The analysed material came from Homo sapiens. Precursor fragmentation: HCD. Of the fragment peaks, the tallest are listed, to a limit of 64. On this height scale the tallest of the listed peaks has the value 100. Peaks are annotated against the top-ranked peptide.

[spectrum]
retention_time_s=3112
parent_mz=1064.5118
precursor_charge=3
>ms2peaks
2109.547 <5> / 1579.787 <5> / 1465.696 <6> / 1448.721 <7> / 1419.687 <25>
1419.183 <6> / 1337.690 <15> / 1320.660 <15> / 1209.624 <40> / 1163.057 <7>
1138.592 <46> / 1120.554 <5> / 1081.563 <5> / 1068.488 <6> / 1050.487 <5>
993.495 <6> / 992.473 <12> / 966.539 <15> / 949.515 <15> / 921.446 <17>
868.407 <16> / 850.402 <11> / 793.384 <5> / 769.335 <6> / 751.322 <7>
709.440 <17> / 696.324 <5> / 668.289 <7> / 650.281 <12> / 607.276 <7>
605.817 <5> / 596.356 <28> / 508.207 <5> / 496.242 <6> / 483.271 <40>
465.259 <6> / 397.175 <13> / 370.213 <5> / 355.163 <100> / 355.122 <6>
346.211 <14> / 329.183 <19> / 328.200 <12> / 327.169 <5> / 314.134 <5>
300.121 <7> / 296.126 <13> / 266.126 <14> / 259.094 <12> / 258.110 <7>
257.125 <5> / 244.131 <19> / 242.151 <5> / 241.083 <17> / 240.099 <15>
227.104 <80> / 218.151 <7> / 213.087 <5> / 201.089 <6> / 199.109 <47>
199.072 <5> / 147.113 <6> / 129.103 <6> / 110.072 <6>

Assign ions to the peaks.
ion	m/z
y1	147.113
y2	218.151
y3	346.211
y4	483.271
y5	596.356
y6	709.440
y8	966.539
y9	1081.563
y10	1138.592
y11	1209.624
y12	1337.690
y26++	1419.183
b2	227.104
b3	355.163
b6	668.289
b7	769.335
b8	868.407
b10	1068.488
y1-H2O	129.103
y3-H2O	328.200
y3-NH3	329.183
y4-H2O	465.259
y8-NH3	949.515
y12-NH3	1320.660
y13-NH3	1448.721
b6-H2O	650.281
b7-H2O	751.322
b8-H2O	850.402
b9-H2O	921.446
b10-H2O	1050.487
a2	199.109
a3	327.169
AE internal	201.089
EQ-H2O internal	240.099
EE-H2O internal	241.083
LQ internal	242.151
QQ internal	257.125
EQ internal	258.110
EE internal	259.094
HQ internal	266.126
PSE-H2O internal	296.126
PSE internal	314.134
LQQ internal	370.213
imm. H	110.072

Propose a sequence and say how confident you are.
PEQPSETVAESAEEELQQAGDQELLHQAK (99%)

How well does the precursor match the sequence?
m/z (calc) = 1064.5040; error = +7.3 ppm.

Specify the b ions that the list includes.
b2, b3, b6, b7, b8 and b10.